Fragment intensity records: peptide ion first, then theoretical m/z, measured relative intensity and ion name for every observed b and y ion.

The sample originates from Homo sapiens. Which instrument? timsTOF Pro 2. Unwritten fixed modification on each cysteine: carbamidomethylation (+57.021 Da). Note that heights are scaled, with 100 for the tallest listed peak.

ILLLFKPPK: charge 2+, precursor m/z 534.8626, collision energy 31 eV
955.634 86 y8
842.550 100 y7
729.466 47 y6
616.382 95 y5
469.313 54 y4
341.218 86 y3
340.259 67 b3
227.175 88 b2

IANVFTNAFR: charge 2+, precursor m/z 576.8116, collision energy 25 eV
1039.532 93 y9
968.495 100 y8
854.452 64 y7
831.436 49 b8
760.399 60 b7
755.383 98 y6
646.356 76 b6
608.315 73 y5
545.308 63 b5
507.267 40 y4
398.240 42 b4
322.187 24 y2
299.171 71 b3

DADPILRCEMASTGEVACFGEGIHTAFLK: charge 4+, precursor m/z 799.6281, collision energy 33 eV
1517.672 30 b14
1450.715 22 y13
1379.678 17 y12
1219.647 12 y11
1072.579 36 y10
1070.494 22 b9
1063.506 37 y20++
1015.557 25 y9
997.986 39 y19++
962.467 100 y18++
941.451 17 b8
918.951 74 y17++
908.914 38 b17++
886.515 23 y8
873.395 9 b16++
868.427 51 y16++
839.917 50 y15++
829.493 32 y7
823.861 59 b15++
775.395 35 y14++
759.340 24 b14++
730.829 38 b13++
725.861 97 y13++
716.409 51 y6
690.342 76 y12++
610.327 46 y11++
579.350 34 y5
536.793 36 y10++
508.282 33 y9++
478.302 29 y4
443.761 57 y8++
407.265 12 y3
260.197 28 y2

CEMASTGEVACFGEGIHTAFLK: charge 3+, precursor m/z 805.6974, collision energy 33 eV
1529.571 31 b14
1450.715 59 y13
1219.647 31 y11
1128.027 56 y21++
1072.579 54 y10
1063.506 71 y20++
1036.407 48 b10
1015.557 52 y9
997.986 87 y19++
962.467 98 y18++
918.951 63 y17++
886.515 83 y8
868.427 92 y16++
775.395 67 y14++
725.861 100 y13++
716.409 73 y6
610.327 53 y11++
579.350 63 y5
508.282 8 y9++
492.158 77 b4
478.302 48 y4
421.121 54 b3
290.081 73 b2

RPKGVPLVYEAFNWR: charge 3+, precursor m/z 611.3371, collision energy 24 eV
985.453 31 y7
847.551 31 b8
748.483 45 b7
693.347 54 y5
679.385 26 b12++
542.764 100 y8++
538.346 56 b5
505.811 24 b9++
493.230 51 y7++

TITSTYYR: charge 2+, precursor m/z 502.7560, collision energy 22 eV
903.457 33 y7
790.373 100 y6
689.325 74 y5
602.293 53 y4
504.266 79 b5

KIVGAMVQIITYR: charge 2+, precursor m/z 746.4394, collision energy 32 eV
1363.777 78 y12
1250.693 100 y11
1151.624 74 y10
1094.603 63 y9
1053.649 75 b10
1023.566 46 y8
892.525 57 y7
827.481 65 b8
793.457 56 y6
699.422 26 b7
665.398 82 y5
600.354 67 b6
552.314 62 y4
469.313 49 b5
439.230 39 y3
341.255 72 b3
338.182 71 y2
242.186 63 b2

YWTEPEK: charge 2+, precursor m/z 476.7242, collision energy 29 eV
789.378 86 y6
677.293 40 b5
603.298 75 y5
502.251 40 y4
373.208 100 y3
350.150 45 b2

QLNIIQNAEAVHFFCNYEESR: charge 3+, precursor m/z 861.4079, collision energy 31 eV
1388.569 60 y10
1251.510 45 y9
1171.037 73 y19++
1114.016 100 y18++
1096.515 53 b18++
1057.473 89 y17++
1000.931 41 y16++
936.902 29 y15++
879.881 80 y14++
844.362 59 y13++
797.342 65 y6
744.322 85 y11++
710.420 40 b6
694.788 58 y10++
666.357 72 b12++
582.361 50 b5
520.236 53 y4
479.190 81 y7++
469.277 55 b4